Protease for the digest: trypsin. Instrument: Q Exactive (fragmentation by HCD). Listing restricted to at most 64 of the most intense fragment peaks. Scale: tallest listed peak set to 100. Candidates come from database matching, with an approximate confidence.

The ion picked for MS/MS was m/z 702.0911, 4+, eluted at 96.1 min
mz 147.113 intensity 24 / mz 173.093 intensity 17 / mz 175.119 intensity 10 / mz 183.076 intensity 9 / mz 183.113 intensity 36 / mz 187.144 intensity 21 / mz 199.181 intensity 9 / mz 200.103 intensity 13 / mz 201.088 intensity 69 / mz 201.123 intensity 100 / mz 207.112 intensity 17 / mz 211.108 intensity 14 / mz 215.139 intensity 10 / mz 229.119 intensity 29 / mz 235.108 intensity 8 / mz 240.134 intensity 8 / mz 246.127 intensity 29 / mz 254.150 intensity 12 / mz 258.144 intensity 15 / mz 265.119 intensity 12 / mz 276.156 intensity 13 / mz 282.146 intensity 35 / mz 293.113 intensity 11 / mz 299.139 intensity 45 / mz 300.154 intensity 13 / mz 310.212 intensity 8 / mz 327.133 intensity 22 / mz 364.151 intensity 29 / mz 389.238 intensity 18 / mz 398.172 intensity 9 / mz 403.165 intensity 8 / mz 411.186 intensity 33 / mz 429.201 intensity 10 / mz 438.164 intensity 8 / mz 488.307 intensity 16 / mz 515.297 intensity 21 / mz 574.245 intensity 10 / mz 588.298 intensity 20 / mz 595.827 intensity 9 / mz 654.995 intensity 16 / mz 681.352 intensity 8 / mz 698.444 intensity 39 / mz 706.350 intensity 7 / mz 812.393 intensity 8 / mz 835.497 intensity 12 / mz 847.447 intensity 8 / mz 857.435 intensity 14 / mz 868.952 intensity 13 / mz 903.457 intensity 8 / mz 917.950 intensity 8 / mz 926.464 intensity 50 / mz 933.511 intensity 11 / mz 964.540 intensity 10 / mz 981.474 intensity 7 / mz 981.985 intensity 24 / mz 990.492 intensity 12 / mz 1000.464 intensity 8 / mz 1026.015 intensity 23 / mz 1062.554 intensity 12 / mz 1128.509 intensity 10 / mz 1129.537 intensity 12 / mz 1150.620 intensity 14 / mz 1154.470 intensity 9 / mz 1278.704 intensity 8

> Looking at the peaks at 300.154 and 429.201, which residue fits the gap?
The separation is 129.047, consistent with glutamate (E) at residue mass 129.043.

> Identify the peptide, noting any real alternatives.
EVAEYYAQN(+0.98)GNSAEKWEHPLVIEK
Confidence: 98%

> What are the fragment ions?
147.11 is y1, 173.09 is int AE-CO, 183.08 is int AE-H2O, 200.10 is int AQ, 201.09 is int AE, 201.12 is a2, 207.11 is int YA-CO, 211.11 is b2-H2O, 229.12 is b2, 235.11 is int YA, 258.14 is y2-H2O, 265.12 is int EY-CO, 276.16 is y2, 282.15 is b3-H2O, 293.11 is int EY, 299.14 is int YY-CO, 300.15 is b3, 310.21 is int PLV, 327.13 is int YY, 364.15 is int AEY, 389.24 is y3, 398.17 is int YYA, 411.19 is b4-H2O, 429.20 is b4, 488.31 is y4, 574.25 is b5-H2O, 698.44 is y6, 835.50 is y7, 868.95 is y15²⁺, 917.95 is y16-NH3²⁺, 926.46 is y16²⁺, 964.54 is y8, 981.47 is y17-H2O²⁺, 981.99 is y17-NH3²⁺, 990.49 is y17²⁺, 1026.02 is y18²⁺, 1150.62 is y9, 1278.70 is y10

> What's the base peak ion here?
The ion at m/z 201.123 is a2, corresponding to the first 2 residues (EV), charge 1+, minus CO.

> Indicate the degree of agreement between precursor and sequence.
With a calculated m/z of 702.0896, the error comes to +2.1 ppm.

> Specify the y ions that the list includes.
y1, y2, y3, y4, y6, y7, y8, y9, y10, y15, y16, y17 and y18.